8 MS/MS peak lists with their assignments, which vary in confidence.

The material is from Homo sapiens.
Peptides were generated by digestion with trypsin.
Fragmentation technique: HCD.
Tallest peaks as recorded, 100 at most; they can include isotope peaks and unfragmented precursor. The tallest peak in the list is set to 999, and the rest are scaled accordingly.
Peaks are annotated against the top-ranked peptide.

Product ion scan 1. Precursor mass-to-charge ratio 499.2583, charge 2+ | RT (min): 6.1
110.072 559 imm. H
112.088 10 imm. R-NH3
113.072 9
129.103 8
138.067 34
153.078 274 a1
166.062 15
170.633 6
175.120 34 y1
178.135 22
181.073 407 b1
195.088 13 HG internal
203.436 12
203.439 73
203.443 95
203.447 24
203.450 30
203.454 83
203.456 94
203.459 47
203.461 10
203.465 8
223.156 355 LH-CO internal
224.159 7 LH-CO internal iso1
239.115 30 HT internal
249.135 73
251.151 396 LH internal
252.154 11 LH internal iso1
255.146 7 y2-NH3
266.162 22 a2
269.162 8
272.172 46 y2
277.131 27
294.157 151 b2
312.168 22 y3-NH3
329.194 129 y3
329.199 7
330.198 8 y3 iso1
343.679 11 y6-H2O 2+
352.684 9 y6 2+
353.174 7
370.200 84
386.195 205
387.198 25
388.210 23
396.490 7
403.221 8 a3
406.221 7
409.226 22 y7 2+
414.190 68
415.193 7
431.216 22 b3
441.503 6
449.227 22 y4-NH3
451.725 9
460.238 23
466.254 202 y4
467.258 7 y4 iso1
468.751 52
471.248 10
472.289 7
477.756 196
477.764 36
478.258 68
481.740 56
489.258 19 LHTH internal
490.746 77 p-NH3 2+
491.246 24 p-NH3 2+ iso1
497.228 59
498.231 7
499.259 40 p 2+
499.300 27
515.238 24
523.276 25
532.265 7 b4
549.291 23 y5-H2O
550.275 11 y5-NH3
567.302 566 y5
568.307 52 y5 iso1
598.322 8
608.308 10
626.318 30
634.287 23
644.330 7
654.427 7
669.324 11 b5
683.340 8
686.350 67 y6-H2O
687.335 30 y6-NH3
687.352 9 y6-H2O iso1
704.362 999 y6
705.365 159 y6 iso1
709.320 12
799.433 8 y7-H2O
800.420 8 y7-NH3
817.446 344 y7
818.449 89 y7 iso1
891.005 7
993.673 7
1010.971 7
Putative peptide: (carb)-HLHTHGPR, 99%
Precursor neutral mass: 996.502 Da
Order not fixed by the main ion series: none

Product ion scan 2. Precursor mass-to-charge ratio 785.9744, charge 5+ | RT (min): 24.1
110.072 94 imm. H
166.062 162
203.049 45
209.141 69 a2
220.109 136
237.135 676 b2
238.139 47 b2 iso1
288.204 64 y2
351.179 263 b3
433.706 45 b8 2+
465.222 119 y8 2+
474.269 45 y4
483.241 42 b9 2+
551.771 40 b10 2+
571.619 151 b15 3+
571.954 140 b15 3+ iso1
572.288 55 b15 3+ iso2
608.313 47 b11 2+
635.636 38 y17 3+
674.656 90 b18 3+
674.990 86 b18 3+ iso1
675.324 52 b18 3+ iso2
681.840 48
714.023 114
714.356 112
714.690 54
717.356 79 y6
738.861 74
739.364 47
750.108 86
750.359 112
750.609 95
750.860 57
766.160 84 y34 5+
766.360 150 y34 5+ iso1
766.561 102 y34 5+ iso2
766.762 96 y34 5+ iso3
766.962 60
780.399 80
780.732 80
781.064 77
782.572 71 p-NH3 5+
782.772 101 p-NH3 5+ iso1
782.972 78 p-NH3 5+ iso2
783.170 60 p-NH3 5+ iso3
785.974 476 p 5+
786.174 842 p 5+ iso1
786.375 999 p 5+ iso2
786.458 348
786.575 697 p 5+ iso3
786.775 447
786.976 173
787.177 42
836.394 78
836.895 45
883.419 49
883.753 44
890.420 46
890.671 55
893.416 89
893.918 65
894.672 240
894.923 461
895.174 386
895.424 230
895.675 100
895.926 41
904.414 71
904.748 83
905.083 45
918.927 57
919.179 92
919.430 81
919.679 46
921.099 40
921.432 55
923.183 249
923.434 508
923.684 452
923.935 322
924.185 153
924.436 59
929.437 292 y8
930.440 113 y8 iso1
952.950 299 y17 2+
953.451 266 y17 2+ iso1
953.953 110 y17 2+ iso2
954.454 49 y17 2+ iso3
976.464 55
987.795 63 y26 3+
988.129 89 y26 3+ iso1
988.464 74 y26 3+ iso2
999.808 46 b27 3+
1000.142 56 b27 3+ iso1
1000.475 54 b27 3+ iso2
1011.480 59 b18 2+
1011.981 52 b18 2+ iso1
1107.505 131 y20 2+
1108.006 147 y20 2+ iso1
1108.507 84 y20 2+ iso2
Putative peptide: VHNPGHSHVHLPERN(deam)GHDPGRGHQDLDPDNEGELR, 98%
Precursor neutral mass: 3924.836 Da
Order not fixed by the main ion series: P4-H8, P12-N15, G16-D18, P19-D27, P28-D29, N30-E31, G32-E33, L34-R35

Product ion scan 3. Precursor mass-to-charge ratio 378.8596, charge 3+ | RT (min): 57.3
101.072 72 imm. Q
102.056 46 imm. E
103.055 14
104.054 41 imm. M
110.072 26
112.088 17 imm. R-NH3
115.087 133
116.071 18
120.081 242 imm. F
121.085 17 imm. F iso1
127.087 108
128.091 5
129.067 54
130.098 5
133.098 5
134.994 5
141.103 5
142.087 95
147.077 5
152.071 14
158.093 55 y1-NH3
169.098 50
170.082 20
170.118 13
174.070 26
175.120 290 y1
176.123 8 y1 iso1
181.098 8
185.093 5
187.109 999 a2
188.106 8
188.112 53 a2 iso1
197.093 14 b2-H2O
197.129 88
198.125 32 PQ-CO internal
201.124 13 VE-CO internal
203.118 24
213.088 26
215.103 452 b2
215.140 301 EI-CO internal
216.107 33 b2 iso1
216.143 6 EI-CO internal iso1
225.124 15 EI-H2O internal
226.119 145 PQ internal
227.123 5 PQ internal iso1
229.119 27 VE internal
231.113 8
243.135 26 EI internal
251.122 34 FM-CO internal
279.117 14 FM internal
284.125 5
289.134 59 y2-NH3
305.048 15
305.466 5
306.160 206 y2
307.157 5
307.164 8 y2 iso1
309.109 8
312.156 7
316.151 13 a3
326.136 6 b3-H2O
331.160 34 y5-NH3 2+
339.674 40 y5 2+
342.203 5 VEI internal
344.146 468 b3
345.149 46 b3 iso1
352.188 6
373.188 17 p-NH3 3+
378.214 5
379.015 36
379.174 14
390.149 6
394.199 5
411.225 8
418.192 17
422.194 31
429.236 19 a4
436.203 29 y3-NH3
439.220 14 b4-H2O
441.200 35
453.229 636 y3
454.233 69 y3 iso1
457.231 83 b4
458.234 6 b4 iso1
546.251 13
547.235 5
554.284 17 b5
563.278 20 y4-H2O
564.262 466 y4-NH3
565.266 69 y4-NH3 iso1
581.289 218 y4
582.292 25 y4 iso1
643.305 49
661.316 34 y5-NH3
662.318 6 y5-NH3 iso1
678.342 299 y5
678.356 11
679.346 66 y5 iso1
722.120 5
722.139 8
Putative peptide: DVEIPQFMR, 99%
Precursor neutral mass: 1133.557 Da
Order not fixed by the main ion series: D1-V2

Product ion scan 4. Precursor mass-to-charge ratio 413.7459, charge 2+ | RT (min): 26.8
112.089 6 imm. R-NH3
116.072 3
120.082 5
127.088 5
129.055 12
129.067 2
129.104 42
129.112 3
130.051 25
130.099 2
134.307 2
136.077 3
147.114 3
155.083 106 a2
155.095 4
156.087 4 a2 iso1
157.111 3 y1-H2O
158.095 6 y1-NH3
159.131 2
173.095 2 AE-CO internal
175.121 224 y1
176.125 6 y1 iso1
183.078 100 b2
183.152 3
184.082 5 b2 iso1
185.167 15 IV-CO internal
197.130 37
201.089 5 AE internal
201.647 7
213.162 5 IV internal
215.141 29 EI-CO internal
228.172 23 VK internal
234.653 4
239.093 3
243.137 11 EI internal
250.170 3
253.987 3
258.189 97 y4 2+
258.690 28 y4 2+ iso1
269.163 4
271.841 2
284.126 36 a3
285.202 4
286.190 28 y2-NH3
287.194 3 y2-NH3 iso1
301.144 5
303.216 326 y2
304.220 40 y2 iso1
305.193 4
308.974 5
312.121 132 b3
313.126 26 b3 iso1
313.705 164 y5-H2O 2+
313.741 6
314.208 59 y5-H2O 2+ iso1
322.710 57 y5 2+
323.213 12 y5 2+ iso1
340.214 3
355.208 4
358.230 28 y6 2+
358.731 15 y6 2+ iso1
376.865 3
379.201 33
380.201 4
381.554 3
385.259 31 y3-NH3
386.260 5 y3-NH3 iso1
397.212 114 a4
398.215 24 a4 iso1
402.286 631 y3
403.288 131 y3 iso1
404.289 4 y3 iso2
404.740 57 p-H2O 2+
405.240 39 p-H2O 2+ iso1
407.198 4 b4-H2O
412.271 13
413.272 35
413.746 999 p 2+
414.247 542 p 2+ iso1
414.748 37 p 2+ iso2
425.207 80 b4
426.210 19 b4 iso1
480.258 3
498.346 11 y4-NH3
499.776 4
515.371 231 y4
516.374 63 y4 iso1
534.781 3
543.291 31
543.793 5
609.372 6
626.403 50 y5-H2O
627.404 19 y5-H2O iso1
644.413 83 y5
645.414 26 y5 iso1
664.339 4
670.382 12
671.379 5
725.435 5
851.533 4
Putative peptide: (pyro)-QAEIVKR, 99%
Precursor neutral mass: 825.477 Da
Order not fixed by the main ion series: none

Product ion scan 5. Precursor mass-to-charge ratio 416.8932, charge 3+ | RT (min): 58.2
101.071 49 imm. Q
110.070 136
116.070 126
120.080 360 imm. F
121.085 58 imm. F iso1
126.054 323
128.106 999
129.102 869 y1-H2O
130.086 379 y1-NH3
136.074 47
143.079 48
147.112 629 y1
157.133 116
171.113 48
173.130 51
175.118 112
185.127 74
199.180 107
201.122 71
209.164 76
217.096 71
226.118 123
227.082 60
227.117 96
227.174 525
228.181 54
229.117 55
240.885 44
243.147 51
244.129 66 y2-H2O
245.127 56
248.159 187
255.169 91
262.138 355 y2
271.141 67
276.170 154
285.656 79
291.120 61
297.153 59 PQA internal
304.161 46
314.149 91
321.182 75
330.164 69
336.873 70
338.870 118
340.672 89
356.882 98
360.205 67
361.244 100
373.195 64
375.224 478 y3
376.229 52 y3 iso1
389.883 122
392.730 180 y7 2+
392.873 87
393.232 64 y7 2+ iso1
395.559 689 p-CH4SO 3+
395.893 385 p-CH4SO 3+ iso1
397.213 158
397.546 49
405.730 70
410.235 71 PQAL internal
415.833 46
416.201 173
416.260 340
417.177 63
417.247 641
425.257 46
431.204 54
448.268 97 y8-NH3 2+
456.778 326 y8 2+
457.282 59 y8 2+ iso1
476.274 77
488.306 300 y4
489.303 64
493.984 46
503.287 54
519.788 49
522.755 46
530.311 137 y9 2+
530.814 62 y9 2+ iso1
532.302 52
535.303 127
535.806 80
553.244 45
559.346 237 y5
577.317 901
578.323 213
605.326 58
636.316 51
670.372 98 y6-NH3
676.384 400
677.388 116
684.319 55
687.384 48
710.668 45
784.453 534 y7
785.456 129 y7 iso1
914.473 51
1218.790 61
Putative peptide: (ac)-M(ox)FKPQALLDK, 99%
Precursor neutral mass: 1247.658 Da
Order not fixed by the main ion series: P4-Q5

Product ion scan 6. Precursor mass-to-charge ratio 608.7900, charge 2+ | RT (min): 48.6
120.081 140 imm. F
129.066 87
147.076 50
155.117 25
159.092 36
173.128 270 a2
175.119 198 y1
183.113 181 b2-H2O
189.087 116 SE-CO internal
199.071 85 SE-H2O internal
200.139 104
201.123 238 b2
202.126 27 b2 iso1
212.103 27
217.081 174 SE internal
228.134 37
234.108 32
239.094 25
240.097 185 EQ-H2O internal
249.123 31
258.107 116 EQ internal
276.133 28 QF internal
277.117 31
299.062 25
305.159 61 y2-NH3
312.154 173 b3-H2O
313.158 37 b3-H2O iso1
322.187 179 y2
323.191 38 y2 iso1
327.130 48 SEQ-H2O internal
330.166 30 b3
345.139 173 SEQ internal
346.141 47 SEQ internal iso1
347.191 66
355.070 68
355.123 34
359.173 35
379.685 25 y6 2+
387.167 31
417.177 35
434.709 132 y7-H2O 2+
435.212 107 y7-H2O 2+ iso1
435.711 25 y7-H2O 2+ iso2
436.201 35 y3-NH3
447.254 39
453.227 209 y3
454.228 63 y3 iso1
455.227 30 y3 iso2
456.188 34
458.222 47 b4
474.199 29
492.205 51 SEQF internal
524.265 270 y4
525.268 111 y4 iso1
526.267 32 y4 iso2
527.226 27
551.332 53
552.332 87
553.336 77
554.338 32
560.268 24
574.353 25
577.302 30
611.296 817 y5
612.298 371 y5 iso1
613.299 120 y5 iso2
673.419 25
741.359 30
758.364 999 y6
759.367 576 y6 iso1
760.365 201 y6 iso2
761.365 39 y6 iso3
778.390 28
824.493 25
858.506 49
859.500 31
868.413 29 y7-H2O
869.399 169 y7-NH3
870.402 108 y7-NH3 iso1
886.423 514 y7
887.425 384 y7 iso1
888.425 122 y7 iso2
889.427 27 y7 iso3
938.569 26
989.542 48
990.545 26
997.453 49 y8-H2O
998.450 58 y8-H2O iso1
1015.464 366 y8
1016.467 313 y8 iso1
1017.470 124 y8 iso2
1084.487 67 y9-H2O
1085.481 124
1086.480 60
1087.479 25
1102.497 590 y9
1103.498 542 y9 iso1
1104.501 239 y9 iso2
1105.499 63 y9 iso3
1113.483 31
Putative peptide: ISEQFSAMFR picked at isotope +1, 90%
Precursor neutral mass: 1215.565 Da (M+1 peak)
Order not fixed by the main ion series: none

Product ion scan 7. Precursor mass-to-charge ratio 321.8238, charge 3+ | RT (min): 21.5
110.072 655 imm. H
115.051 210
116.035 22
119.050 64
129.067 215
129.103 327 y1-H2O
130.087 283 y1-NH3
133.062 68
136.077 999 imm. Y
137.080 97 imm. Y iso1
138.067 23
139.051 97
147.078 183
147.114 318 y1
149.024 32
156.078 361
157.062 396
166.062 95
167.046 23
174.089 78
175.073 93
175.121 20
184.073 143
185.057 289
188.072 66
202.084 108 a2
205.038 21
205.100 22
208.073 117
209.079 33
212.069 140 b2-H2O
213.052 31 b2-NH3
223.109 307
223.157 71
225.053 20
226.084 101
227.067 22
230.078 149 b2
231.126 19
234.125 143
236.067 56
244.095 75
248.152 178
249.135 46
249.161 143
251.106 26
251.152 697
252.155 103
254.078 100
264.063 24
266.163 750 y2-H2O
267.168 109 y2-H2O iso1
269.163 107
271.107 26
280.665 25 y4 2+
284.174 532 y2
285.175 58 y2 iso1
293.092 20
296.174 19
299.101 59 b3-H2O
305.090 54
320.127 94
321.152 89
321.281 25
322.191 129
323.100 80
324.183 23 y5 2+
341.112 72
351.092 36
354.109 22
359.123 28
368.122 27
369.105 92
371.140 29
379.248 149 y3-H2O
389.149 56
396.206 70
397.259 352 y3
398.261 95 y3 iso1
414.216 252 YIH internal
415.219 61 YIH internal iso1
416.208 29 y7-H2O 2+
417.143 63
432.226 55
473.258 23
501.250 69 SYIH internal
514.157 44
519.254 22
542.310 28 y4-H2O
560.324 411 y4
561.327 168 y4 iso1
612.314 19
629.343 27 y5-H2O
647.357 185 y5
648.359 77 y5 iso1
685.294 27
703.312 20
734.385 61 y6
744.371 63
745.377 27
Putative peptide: NN(deam)SSYIHK, 60% / N(deam)NSSYIHK, 40%
Precursor neutral mass: 962.450 Da

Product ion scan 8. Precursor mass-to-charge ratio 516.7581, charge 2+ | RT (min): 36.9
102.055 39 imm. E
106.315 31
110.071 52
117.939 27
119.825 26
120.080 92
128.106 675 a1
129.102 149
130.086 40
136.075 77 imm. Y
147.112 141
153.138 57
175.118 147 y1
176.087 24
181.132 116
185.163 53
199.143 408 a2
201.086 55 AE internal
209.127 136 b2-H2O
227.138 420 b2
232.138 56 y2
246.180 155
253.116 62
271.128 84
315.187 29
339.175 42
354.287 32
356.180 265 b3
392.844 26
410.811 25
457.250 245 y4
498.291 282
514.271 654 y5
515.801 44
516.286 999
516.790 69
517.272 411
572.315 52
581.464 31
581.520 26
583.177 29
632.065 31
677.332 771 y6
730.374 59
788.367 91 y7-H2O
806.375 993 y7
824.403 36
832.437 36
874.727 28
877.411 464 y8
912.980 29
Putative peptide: (ac)-LAEYGPQGR, 99%
Precursor neutral mass: 1031.502 Da
Order not fixed by the main ion series: P6-Q7